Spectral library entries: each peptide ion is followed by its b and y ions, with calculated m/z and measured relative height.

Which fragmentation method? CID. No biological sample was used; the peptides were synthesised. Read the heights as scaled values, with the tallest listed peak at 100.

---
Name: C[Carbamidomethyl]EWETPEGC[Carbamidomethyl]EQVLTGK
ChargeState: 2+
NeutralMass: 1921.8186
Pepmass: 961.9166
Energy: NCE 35
mass: [290.081,305.182,418.266,476.160,517.334,605.202,645.393,659.819,706.250,774.436,817.380,932.345,934.466,991.488,1120.530,1149.398,1217.583,1278.440,1318.631,1406.499,1447.673,1505.567,1618.651,1633.753,1719.699]
rel_int: [3,5,9,14,4,15,3,3,26,3,15,6,4,9,2,1,100,1,31,2,9,8,7,2,3]
label: ["b2","y3","y4","b3","y5","b4","y6","y12++","b5","y7","y14++","b7","y8","y9","y10","b9","y11","b10","y12","b11","y13","b12","b13","y14","b14"]

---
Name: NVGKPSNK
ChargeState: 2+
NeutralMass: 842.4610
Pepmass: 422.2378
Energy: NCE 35
mass: [147.113,214.119,271.140,315.682,365.216,399.235,445.241,573.336,583.320,630.357,697.363,729.425]
rel_int: [2,18,5,5,16,7,29,5,2,100,3,2]
label: ["y1","b2","b3","y6++","y7++","b4","y4","y5","b6","y6","b7","y7"]

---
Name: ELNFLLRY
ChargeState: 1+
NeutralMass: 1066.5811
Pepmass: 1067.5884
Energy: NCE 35
mass: [357.177,451.266,504.245,564.350,617.329,711.419,730.413,825.462,886.515,938.546]
rel_int: [4,1,8,3,9,8,5,5,100,72]
label: ["b3","y3","b4","y4","b5","y5","b6","y6","b7","y7"]

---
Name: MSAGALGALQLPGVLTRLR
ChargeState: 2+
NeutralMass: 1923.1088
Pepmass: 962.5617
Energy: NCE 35
mass: [288.203,418.175,444.304,512.835,531.260,545.352,576.864,588.281,633.406,658.436,659.318,668.925,697.436,753.978,757.504,772.402,789.496,814.526,818.007,818.964,853.525,897.041,900.461,911.578,1013.545,1024.663,1110.598,1152.721,1265.805,1266.688,1336.842,1393.864,1506.948,1636.920,1750.004]
rel_int: [6,6,9,14,14,6,6,9,11,11,26,14,37,54,9,23,23,11,43,3,51,34,23,100,17,31,14,23,14,17,6,17,9,14,29]
label: ["y2","b5","y3","y9++","b6","y4","y10++","b7","y11++","y5","b8","y12++","y13++","y14++","y6","b9","y15++","y7","y16++","b17++","y17++","y18++","b10","y8","b11","y9","b12","y10","y11","b14","y12","y13","y14","b17","b18"]

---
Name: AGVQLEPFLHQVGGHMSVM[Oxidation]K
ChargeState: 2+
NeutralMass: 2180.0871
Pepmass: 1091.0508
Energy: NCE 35
mass: [356.193,393.217,469.277,480.249,545.263,546.795,598.320,611.289,613.792,660.359,670.334,688.870,695.372,717.380,743.868,748.348,785.910,792.395,805.370,842.441,851.430,856.916,862.391,894.946,913.458,944.480,955.525,961.459,977.487,1017.998,1027.021,1055.532,1092.584,1220.642,1226.577,1319.711,1339.661,1376.732,1433.754,1486.729,1570.812,1583.782,1701.853,1712.825,1788.885,1825.909,1887.953]
rel_int: [3,1,6,7,5,5,15,7,1,2,3,2,3,2,5,7,7,16,7,9,4,4,22,7,19,34,16,14,13,35,60,18,2,11,39,39,12,8,11,5,12,100,21,11,4,2,14]
label: ["b4","y3","b5","y4","y10++","b10++","b6","y5","y11++","b12++","y12++","b13++","b7","b14++","y13++","y6","b15++","y14++","y7","b8","b16++","y15++","y8","b17++","y16++","b18++","b9","y9","y17++","b19++","y18++","y19++","b10","b11","y11","b12","y12","b13","b14","y13","b15","y14","b16","y15","b17","y16","b18"]

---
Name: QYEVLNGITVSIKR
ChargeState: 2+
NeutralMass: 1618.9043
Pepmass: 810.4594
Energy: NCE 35
mass: [421.172,503.330,520.240,600.377,602.398,633.324,664.898,703.446,746.430,747.367,816.530,873.552,987.595,1100.679,1199.747,1328.790]
rel_int: [20,90,20,20,20,10,40,90,40,30,20,80,100,90,30,10]
label: ["b3","y4","b4","y11++","y5","b5","y12++","y6","y13++","b6","y7","y8","y9","y10","y11","y12"]

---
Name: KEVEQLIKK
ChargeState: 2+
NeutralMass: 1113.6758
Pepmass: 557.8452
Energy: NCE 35
mass: [243.632,258.145,275.208,315.221,357.213,364.203,379.742,388.292,420.745,429.276,484.792,486.256,493.798,501.376,614.314,629.434,727.398,758.477,840.483,857.545,968.578,986.588]
rel_int: [4,22,27,4,22,4,2,18,2,36,33,33,100,31,9,24,24,47,78,87,78,73]
label: ["b4++","b2","y2","y5++","b3","b6++","y6++","y3","b7++","y7++","b8++","b4","y8++","y4","b5","y5","b6","y6","b7","y7","b8","y8"]

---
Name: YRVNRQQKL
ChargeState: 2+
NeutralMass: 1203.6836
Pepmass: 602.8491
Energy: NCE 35
mass: [260.197,320.172,345.196,388.255,409.225,443.267,473.254,516.314,521.317,533.283,537.302,672.415,689.384,786.458,885.526]
rel_int: [2,7,3,1,5,2,10,6,4,4,100,7,5,4,14]
label: ["y2","b2","b5++","y3","b6++","y7++","b7++","y4","y8++","b4","b8++","y5","b5","y6","y7"]

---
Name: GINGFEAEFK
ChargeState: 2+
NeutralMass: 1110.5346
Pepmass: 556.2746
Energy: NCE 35
mass: [171.113,285.156,294.181,342.177,385.690,414.200,423.224,471.222,489.246,494.261,527.764,618.288,623.304,689.325,770.372,818.368,827.393,941.436,965.436]
rel_int: [10,9,20,7,1,1,14,100,9,15,3,4,29,7,24,13,41,68,10]
label: ["b2","b3","y2","b4","y6++","y7++","y3","y8++","b5","y4","y9++","b6","y5","b7","y6","b8","y7","y8","b9"]

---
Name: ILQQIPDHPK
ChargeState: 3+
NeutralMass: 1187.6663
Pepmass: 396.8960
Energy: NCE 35
mass: [147.113,191.116,227.175,244.166,297.156,353.698,355.234,381.224,417.727,473.261,481.756,483.293,496.251,521.788,538.298,593.304,596.377,706.388]
rel_int: [2,1,25,5,34,5,7,2,5,93,91,53,2,2,50,100,7,2]
label: ["y1","y3++","b2","y2","y5++","y6++","b3","y3","y7++","b8++","y8++","b4","y4","b9++","y9++","y5","b5","y6"]

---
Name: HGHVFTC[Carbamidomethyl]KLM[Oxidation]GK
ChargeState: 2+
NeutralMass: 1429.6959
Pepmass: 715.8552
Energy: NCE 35
mass: [332.147,351.170,431.215,464.254,540.774,550.286,578.283,592.349,614.292,618.815,642.802,647.326,679.331,752.379,839.362,853.427,967.457,1000.495,1080.541,1099.564,1227.576,1236.623,1293.644]
rel_int: [7,7,15,9,4,7,30,11,15,100,20,57,22,7,7,17,11,63,9,30,4,22,4]
label: ["b3","y3","b4","y4","b9++","y9++","b5","y5","b10++","y10++","b11++","y11++","b6","y6","b7","y7","b8","y8","b9","y9","b10","y10","y11"]

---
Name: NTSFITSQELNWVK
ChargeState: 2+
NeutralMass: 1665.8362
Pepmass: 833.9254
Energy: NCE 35
mass: [246.181,303.130,432.261,450.198,546.303,563.282,609.330,659.388,664.330,682.864,726.380,751.362,776.904,788.430,879.421,916.489,1003.521,1008.463,1104.568,1121.547,1217.652,1235.590,1364.721,1421.670,1451.753,1520.738]
rel_int: [3,2,32,4,50,15,4,16,10,4,9,6,4,26,6,18,42,10,100,26,42,17,17,17,13,26]
label: ["y2","b3","y3","b4","y4","b5","y10++","y5","b6","y11++","y12++","b7","y13++","y6","b8","y7","y8","b9","y9","b10","y10","b11","y11","b12","y12","b13"]

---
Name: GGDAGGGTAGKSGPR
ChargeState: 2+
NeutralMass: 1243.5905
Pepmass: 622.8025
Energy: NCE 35
mass: [230.077,272.172,301.114,329.193,336.693,358.136,387.217,415.157,416.225,444.238,458.710,472.179,472.749,508.268,544.320,565.781,573.226,594.292,601.342,644.263,672.379,701.285,773.426,829.380,830.448,887.469,916.412,944.491,973.433,1015.528,1070.486]
rel_int: [7,3,4,11,2,3,2,2,32,14,2,2,45,100,8,26,3,7,37,3,27,2,16,7,22,22,6,38,3,2,3]
label: ["b3","y2","b4","y3","y7++","b5","y8++","b6","y4","y10++","b12++","b7","y11++","y12++","y5","y13++","b8","y14++","y6","b9","y7","b10","y8","b11","y9","y10","b12","y11","b13","y12","b14"]

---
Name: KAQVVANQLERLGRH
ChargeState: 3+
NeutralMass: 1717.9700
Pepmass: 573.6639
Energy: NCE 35
mass: [200.139,299.190,319.696,427.266,482.283,504.789,526.335,541.304,561.810,597.372,619.354,638.385,646.863,696.397,760.426,782.458,795.945]
rel_int: [3,1,3,3,2,1,3,2,4,11,2,4,35,33,53,9,100]
label: ["b2","b6++","y5++","b4","y4","y8++","b5","b10++","y9++","b6","b11++","y5","y11++","y12++","y13++","b14++","y14++"]